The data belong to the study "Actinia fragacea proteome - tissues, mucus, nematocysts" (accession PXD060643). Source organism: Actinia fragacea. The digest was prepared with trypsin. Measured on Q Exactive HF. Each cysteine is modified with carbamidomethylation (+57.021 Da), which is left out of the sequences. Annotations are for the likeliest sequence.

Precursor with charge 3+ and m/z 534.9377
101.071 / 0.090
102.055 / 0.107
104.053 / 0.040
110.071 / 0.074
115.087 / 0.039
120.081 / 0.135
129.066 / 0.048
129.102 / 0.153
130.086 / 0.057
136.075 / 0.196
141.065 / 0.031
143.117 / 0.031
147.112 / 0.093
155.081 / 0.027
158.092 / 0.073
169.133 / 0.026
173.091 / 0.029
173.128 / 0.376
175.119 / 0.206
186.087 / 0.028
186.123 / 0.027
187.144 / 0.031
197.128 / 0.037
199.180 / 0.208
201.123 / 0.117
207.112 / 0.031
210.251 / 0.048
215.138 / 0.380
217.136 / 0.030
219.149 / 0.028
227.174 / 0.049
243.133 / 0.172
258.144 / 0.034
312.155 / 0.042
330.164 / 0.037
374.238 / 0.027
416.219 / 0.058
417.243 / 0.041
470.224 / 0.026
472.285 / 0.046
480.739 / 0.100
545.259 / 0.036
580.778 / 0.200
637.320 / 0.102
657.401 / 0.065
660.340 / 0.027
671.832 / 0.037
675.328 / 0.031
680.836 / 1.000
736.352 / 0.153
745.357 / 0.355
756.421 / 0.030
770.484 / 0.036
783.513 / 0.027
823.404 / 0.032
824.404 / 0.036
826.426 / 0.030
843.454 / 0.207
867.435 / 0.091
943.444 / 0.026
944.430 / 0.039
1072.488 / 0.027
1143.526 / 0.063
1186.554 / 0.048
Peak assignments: 175.119 y1 +R | 417.243 y3 +LE | 675.328 y5 +EE | 416.219 y6++ +R | 480.739 y7++ +E | 545.259 y8++ +E | 580.778 y9++ +A | 637.320 y10++ +L | 680.836 y11++ +S | 745.357 y12++ +E | 243.133 b2 +LE | 330.164 b3 +S | 1186.554 b10 | 158.092 y1-NH3 | 943.444 y7-NH3 | 1072.488 y8-NH3 | 1143.526 y9-NH3 | 671.832 y11-H2O++ | 736.352 y12-H2O++ | 312.155 b3-H2O | 215.138 a2 | 173.128 internal SL-CO | 201.123 internal SL | 102.055 Imm-E
Best hit: LESLAEEREELER, 99%
Modified residues: none
Calculated monoisotopic mass: 1601.7897 Da
Share of listed intensity explained: 62%
Bonds covered: 10 of 12
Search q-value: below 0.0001
Source protein: Spectrin alpha chain, non-erythrocytic 1-like (LOC116308157, A0A6P8J9G7)
Observed mass: 1601.791 Da
Residues whose order the peaks leave open: L11-E12